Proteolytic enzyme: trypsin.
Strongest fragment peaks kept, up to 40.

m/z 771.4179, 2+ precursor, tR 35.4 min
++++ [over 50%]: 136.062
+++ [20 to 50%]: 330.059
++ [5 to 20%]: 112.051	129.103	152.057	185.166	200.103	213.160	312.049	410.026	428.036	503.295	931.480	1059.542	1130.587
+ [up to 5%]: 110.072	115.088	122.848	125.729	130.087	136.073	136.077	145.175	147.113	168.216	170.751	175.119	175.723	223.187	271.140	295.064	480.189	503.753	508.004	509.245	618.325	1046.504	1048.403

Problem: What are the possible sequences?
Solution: IVAQAQAEIDAERK (almost certain)

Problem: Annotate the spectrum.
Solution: b2 = 213.160; y8 = 931.480; a2 = 185.166; y10 = 1130.587; y9 = 1059.542; y1-H2O = 129.103; y4 = 503.295; y1 = 147.113; int. AQA = 271.140; y5 = 618.325; y1-NH3 = 130.087